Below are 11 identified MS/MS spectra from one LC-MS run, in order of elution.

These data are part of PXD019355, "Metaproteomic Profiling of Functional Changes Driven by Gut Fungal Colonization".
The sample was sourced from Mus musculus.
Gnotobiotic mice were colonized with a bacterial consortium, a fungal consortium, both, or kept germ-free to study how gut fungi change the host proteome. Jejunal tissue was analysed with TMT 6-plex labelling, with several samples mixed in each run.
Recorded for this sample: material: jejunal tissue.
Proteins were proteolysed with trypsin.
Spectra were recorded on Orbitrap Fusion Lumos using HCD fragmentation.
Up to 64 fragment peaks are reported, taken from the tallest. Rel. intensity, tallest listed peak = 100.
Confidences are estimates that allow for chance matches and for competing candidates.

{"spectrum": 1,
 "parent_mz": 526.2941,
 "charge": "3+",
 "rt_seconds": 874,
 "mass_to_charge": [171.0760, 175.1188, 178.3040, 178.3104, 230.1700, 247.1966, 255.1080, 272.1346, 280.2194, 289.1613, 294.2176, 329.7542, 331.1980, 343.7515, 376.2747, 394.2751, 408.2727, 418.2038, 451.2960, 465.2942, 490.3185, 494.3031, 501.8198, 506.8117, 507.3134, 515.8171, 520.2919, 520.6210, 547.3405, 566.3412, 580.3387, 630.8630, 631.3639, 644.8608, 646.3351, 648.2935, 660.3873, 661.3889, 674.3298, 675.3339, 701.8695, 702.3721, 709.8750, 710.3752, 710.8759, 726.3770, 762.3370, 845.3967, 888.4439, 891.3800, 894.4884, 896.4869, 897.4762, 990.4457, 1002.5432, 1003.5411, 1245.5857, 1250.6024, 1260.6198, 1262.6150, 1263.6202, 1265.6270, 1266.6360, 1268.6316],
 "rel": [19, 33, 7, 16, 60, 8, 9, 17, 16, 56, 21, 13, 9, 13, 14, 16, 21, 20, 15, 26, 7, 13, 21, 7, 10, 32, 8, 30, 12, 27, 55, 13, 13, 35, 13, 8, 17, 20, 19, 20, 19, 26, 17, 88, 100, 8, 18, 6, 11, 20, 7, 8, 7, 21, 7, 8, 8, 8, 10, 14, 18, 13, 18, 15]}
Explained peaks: 175.1188 y1 | 289.1613 y2 | 418.2038 y3 | 648.2935 y5 | 762.3370 y6 | 891.3800 y7 | 990.4457 y8 | 294.2176 b1(2+) | 343.7515 b2(2+) | 408.2727 b3(2+) | 465.2942 b4(2+) | 515.8171 b5(2+) | 580.3387 b6(2+) | 644.8608 b7(2+) | 272.1346 y2-17 | 506.8117 b5-18(2+) | 520.2919 p-18(3+) | 520.6210 p-17(3+) | 230.1700 cleaved tag
Putative peptide: [+229.1629]-K[+229.1629]VENTEENR (high, 99%)
Theoretical neutral mass: 1575.8622 Da; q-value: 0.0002; Source protein: Fructose-bisphosphate aldolase B (Aldob, Q91Y97)

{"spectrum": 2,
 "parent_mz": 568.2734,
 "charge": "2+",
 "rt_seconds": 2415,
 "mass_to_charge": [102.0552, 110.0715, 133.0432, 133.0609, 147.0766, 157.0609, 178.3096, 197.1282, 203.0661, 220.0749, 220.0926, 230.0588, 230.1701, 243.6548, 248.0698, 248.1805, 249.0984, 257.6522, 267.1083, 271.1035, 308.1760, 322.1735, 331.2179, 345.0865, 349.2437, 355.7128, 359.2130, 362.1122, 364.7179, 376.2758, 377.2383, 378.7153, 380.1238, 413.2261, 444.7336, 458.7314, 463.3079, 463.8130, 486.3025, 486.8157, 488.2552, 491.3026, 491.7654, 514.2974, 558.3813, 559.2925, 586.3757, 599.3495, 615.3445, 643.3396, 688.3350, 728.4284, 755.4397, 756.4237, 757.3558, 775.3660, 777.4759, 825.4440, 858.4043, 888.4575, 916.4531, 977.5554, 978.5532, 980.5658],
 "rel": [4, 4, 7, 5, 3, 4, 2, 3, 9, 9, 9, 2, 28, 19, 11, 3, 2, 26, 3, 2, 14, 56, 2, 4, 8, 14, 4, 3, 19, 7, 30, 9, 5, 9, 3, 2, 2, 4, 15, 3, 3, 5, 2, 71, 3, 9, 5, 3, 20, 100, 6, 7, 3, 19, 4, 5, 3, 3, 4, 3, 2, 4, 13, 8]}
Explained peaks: 133.0609 y1 | 220.0926 y2 | 380.1238 y3 | 377.2383 b1 | 514.2974 b2 | 643.3396 b3 | 756.4237 b4 | 378.7153 b4(2+) | 916.4531 b5 | 458.7314 b5(2+) | 203.0661 y2-17 | 362.1122 y3-18 | 349.2437 a1 | 486.3025 a2 | 615.3445 a3 | 728.4284 a4 | 888.4575 a5 | 220.0749 internal C[+57.0215]S-28 | 230.0588 internal C[+57.0215]S-18 | 248.0698 internal C[+57.0215]S | 249.0984 internal HE-18 | 267.1083 internal HE | 102.0552 imm. E | 110.0715 imm. H | 133.0432 imm. C(cam) | 230.1701 cleaved tag
Putative peptide: [+229.1629]-FHEIC[+57.0215]SN (high, 98%)
Theoretical neutral mass: 1134.5331 Da; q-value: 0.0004; Source protein: ADP-ribosylation factor-like protein 6-interacting protein 1 (Arl6ip1, Q9JKW0)

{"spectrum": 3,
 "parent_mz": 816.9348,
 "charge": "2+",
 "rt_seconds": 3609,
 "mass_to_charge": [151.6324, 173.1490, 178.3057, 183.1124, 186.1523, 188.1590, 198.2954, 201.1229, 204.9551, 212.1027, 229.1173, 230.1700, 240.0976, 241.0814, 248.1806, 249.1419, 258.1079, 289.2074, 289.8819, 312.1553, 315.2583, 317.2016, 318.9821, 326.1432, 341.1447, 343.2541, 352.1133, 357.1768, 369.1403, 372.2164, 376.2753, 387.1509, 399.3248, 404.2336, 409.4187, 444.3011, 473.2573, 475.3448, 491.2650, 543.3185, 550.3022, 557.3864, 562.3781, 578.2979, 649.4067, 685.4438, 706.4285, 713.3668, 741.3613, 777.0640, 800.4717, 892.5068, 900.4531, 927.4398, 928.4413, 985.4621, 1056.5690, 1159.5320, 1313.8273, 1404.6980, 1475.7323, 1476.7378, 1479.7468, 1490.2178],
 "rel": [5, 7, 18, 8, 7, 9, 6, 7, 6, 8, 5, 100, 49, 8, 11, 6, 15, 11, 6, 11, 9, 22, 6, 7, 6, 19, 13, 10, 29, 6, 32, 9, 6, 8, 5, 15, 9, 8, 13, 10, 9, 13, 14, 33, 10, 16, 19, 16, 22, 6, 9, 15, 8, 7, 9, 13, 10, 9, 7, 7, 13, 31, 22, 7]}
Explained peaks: 376.2753 y1 | 475.3448 y2 | 562.3781 y3 | 649.4067 y4 | 706.4285 y5 | 892.5068 y6 | 317.2016 b1 | 404.2336 b2 | 491.2650 b3 | 578.2979 b4 | 741.3613 b5 | 927.4398 b6 | 473.2573 b3-18 | 289.2074 a1 | 550.3022 a4 | 713.3668 a5 | 230.1700 cleaved tag
Putative peptide: [+229.1629]-SSSSYWGSSVK[+229.1629] (high, 99%)
Theoretical neutral mass: 1631.8561 Da; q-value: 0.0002; Source protein: Chymotrypsin-like elastase family member 1 (Cela1, Q91X79)

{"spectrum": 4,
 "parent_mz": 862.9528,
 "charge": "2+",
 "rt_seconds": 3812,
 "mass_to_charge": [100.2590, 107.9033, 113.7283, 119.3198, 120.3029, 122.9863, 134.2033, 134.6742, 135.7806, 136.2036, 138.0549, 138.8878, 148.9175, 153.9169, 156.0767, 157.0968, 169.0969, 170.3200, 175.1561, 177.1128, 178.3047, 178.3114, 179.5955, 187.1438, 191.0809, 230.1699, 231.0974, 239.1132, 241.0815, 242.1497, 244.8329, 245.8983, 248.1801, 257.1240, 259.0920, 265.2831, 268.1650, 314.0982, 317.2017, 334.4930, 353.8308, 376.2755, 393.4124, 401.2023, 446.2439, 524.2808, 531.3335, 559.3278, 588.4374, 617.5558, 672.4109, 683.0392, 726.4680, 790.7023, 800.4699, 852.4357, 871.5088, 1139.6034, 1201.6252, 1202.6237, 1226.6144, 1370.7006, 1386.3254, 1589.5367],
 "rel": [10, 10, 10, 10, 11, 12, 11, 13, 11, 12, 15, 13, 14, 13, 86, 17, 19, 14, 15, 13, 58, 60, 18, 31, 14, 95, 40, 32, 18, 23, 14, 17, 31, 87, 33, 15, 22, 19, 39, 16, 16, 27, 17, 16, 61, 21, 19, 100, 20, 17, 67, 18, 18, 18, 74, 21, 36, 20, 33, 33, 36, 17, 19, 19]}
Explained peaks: 156.0767 y1 | 257.1240 y2 | 524.2808 y5 | 317.2017 b1 | 446.2439 b2 | 559.3278 b3 | 672.4109 b4 | 800.4699 b5 | 871.5088 b6 | 1201.6252 b9 | 239.1132 y2-18 | 531.3335 a3 | 268.1650 internal PAV | 230.1699 cleaved tag | 1202.6237 b9 isotope
Putative peptide: [+229.1629]-SELIQASQDPAVTH (high, 99%)
Theoretical neutral mass: 1723.8944 Da; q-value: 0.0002; Source protein: Alkaline phosphatase (Alpi, F8VPQ6)

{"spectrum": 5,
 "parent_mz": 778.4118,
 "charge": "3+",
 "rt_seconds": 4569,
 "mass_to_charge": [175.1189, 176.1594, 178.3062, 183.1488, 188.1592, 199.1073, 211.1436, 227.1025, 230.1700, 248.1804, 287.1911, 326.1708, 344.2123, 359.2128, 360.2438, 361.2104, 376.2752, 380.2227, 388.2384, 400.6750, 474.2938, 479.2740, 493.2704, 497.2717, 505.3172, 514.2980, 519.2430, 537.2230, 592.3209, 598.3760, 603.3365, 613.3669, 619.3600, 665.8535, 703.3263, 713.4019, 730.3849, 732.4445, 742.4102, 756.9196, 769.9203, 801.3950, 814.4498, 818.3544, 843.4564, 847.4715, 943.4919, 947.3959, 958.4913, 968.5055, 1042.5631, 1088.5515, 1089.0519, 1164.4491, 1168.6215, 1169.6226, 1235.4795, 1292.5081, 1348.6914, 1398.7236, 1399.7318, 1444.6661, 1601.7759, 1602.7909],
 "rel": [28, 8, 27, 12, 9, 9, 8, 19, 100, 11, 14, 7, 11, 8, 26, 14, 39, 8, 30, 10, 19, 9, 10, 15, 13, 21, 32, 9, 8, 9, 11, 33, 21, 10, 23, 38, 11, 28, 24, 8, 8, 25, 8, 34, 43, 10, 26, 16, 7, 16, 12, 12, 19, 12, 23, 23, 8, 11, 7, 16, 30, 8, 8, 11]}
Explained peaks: 376.2752 y1 | 505.3172 y2 | 619.3600 y3 | 732.4445 y4 | 847.4715 y5 | 1348.6914 y9 | 361.2104 b1 | 474.2938 b2 | 603.3365 b3 | 380.2227 b4(2+) | 493.2704 b6(2+) | 1601.7759 b11 | 801.3950 b11(2+) | 742.4102 b4-17 | 968.5055 b6-17 | 230.1700 cleaved tag | 1602.7909 b11 isotope
Putative peptide: [+229.1629]-MIERPEPEFQDLNEK[+229.1629] (high, 99%)
Theoretical neutral mass: 2332.2139 Da; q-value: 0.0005; Source protein: Programmed cell death protein 10 (Pdcd10, Q8VE70)

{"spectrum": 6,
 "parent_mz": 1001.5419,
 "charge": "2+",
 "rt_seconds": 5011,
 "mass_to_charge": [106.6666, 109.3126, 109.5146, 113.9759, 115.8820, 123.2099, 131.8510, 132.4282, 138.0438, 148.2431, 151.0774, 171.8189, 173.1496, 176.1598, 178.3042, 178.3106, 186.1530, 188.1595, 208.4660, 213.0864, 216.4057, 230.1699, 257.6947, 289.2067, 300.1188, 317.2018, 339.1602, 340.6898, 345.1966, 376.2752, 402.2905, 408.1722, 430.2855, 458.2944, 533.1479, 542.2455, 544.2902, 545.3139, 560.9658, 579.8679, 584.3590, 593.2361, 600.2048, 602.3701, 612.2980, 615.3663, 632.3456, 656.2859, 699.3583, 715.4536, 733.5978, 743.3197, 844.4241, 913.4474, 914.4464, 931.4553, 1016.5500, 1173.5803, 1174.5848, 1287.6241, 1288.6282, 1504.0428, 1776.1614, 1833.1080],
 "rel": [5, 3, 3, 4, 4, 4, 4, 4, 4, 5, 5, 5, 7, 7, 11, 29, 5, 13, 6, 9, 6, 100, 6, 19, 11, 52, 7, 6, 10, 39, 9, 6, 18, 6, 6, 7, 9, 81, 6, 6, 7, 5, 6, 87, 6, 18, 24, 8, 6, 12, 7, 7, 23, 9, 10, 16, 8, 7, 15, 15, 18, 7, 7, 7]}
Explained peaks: 376.2752 y1 | 602.3701 y3 | 715.4536 y4 | 317.2018 b1 | 430.2855 b2 | 545.3139 b3 | 632.3456 b4 | 844.4241 b6 | 931.4553 b7 | 1173.5803 b9 | 1287.6241 b10 | 584.3590 y3-18 | 913.4474 b7-18 | 289.2067 a1 | 402.2905 a2 | 213.0864 internal PD | 300.1188 internal DSP | 542.2455 internal PDSLE | 656.2859 internal PDSLEN | 230.1699 cleaved tag | 914.4464 b7-18 isotope | 1288.6282 b10 isotope
Putative peptide: [+229.1629]-SIDSPDSLENIPEK[+229.1629] (high, 99%)
Theoretical neutral mass: 2001.0672 Da; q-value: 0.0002

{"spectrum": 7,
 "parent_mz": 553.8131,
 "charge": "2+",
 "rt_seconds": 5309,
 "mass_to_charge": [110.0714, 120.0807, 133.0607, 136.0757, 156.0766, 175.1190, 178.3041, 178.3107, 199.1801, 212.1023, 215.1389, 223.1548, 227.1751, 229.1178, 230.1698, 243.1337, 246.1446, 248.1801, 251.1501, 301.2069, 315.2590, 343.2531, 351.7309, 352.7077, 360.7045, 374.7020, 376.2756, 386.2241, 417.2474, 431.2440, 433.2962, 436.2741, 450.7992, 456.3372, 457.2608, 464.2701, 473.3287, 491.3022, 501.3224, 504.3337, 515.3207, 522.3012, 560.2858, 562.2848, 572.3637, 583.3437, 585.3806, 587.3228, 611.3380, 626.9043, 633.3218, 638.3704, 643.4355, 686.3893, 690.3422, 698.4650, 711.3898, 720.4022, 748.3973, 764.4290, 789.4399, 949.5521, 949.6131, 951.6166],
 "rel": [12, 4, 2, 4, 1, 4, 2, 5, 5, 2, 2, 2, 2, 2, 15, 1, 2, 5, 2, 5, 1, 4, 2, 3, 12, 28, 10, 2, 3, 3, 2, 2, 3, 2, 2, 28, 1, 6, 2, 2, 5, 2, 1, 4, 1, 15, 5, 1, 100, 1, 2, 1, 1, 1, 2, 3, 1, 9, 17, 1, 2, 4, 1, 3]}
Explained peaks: 133.0607 y1 | 246.1446 y2 | 301.2069 b1 | 464.2701 b2 | 611.3380 b3 | 748.3973 b4 | 374.7020 b4(2+) | 431.2440 b5(2+) | 229.1178 y2-17 | 436.2741 a2 | 583.3437 a3 | 720.4022 a4 | 199.1801 internal LL-28 | 223.1548 internal HL-28 | 227.1751 internal LL | 251.1501 internal HL | 110.0714 imm. H | 120.0807 imm. F | 136.0757 imm. Y | 230.1698 cleaved tag
Putative peptide: [+229.1629]-AYFHLLN (fairly high, 95%)
Theoretical neutral mass: 1105.6123 Da; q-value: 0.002

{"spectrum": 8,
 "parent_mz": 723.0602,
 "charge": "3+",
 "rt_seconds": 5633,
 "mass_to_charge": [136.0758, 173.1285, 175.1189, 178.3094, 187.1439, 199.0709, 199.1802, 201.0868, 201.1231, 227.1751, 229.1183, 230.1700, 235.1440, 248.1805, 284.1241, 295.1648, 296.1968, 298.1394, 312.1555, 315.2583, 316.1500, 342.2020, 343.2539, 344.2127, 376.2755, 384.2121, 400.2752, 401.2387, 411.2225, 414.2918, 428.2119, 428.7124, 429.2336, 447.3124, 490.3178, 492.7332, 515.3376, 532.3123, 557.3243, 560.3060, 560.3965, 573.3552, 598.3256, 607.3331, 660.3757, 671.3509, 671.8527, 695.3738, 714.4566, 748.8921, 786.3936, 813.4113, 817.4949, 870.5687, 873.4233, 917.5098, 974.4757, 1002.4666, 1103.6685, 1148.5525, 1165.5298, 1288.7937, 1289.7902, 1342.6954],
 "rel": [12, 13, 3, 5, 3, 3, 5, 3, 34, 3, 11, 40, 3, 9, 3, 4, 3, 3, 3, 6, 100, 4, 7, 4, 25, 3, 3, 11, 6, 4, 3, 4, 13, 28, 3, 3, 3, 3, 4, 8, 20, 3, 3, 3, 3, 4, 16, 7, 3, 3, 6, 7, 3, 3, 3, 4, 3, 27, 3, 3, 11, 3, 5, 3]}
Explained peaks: 376.2755 y1 | 447.3124 y2 | 560.3965 y3 | 344.2127 b1 | 557.3243 b3 | 786.3936 b5 | 873.4233 b6 | 1002.4666 b7 | 1165.5298 b8 | 974.4757 a7 | 136.0758 imm. Y | 230.1700 cleaved tag
Putative peptide: [+229.1629]-NVNDNSEYVETIIAK[+229.1629] (high, 99%)
Theoretical neutral mass: 2166.1574 Da; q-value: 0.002; Source protein: 26S proteasome non-ATPase regulatory subunit 1 (Psmd1, Q3TXS7)

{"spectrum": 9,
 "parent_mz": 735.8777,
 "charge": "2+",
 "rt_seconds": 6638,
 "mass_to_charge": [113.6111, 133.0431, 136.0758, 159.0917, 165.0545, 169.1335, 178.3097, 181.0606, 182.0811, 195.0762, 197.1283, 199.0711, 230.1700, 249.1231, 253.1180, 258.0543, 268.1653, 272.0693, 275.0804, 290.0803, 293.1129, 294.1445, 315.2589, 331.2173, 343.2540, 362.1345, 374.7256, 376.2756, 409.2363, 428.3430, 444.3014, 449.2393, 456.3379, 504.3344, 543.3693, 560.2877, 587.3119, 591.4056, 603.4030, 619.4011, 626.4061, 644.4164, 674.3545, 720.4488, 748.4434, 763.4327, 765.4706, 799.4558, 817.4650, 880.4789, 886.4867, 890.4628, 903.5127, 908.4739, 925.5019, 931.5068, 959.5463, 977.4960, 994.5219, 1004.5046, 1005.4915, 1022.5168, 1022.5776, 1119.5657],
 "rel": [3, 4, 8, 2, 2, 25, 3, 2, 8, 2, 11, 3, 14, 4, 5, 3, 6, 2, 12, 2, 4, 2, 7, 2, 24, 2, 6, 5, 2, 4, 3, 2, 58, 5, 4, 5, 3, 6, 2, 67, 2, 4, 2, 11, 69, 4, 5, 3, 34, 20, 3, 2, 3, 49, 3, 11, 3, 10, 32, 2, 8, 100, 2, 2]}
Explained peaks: 182.0811 y1 | 253.1180 y2 | 449.2393 y4 | 343.2540 b1 | 456.3379 b2 | 619.4011 b3 | 748.4434 b4 | 908.4739 b5 | 1022.5168 b6 | 1119.5657 b7 | 890.4628 b5-18 | 1004.5046 b6-18 | 1005.4915 b6-17 | 315.2589 a1 | 428.3430 a2 | 591.4056 a3 | 720.4488 a4 | 880.4789 a5 | 994.5219 a6 | 169.1335 internal PV-28 | 197.1283 internal PV | 268.1653 internal PVA | 272.0693 internal EC[+57.0215]-18 | 275.0804 internal C[+57.0215]N | 290.0803 internal EC[+57.0215] | 293.1129 internal YE | 133.0431 imm. C(cam) | 136.0758 imm. Y | 230.1700 cleaved tag
Putative peptide: [+229.1629]-LLYEC[+57.0215]NPVAY (high, 99%)
Theoretical neutral mass: 1469.7427 Da; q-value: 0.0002; Source protein: Fructose-1,6-bisphosphatase isozyme 2 (Fbp2, P70695)

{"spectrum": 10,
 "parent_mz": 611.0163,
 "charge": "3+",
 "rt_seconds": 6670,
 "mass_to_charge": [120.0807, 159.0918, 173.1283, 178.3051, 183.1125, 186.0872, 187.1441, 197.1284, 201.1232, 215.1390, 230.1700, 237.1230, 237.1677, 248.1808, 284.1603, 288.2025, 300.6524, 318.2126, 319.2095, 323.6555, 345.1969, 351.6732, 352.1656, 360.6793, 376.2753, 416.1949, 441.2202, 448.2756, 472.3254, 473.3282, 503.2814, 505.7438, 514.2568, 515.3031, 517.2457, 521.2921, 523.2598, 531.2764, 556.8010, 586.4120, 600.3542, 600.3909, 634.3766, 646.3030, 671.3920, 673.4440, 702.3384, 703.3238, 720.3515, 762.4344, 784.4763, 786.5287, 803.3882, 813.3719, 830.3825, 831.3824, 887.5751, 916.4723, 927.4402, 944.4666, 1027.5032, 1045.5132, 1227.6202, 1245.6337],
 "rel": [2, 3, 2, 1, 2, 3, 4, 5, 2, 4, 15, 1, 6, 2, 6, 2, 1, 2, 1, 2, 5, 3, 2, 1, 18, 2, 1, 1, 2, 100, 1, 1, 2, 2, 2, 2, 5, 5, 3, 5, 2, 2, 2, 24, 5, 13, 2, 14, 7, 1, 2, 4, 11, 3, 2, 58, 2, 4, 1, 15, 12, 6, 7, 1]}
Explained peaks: 376.2753 y1 | 473.3282 y2 | 237.1677 y2(2+) | 586.4120 y3 | 673.4440 y4 | 786.5287 y5 | 887.5751 y6 | 345.1969 b1 | 531.2764 b2 | 646.3030 b3 | 703.3238 b4 | 831.3824 b5 | 944.4666 b6 | 1045.5132 b7 | 1245.6337 b9 | 813.3719 b5-18 | 927.4402 b6-17 | 1027.5032 b7-18 | 1227.6202 b9-18 | 503.2814 a2 | 803.3882 a5 | 916.4723 a6 | 173.1283 internal LS-28 | 183.1125 internal LS-18 | 186.0872 internal GQ | 187.1441 internal LT-28 | 197.1284 internal LT-18 | 201.1232 internal LS | 215.1390 internal LT | 159.0918 imm. W | 230.1700 cleaved tag
Putative peptide: [+229.1629]-DWDGQLTLSLPK[+229.1629] (high, 99%)
Theoretical neutral mass: 1830.0293 Da; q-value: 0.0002

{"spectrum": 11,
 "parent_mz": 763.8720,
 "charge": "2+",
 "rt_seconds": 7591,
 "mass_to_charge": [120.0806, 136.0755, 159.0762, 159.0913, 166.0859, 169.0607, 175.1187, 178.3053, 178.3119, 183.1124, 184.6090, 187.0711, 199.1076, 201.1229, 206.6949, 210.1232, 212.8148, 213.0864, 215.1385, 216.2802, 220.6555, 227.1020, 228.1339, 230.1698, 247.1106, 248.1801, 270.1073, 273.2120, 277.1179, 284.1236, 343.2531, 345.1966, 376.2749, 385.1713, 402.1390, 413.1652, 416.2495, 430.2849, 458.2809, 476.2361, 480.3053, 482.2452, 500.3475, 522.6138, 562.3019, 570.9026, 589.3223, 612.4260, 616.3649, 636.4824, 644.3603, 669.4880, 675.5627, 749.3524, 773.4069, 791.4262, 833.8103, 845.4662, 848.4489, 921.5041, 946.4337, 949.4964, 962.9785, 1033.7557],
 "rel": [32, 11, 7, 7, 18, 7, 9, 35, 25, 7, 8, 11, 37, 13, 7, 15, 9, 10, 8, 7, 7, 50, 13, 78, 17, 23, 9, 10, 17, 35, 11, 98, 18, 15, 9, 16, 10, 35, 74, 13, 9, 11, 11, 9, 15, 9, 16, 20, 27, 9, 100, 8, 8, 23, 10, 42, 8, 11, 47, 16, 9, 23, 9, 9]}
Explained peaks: 166.0859 y1 | 345.1966 b1 | 458.2809 b2 | 644.3603 b3 | 791.4262 b4 | 848.4489 b5 | 949.4964 b6 | 277.1179 y2-18 | 430.2849 a2 | 616.3649 a3 | 921.5041 a6 | 159.0762 internal GT | 169.0607 internal EG-18 | 187.0711 internal EG | 199.1076 internal TP | 227.1020 internal PE | 284.1236 internal PEG | 385.1713 internal GTPE | 413.1652 internal PEGE | 120.0806 imm. F | 159.0913 imm. W | 230.1698 cleaved tag
Putative peptide: [+229.1629]-DIWFGTPEGEF (high, 99%)
Theoretical neutral mass: 1525.7292 Da; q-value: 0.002; Source protein: Malate dehydrogenase, cytoplasmic (Mdh1, P14152)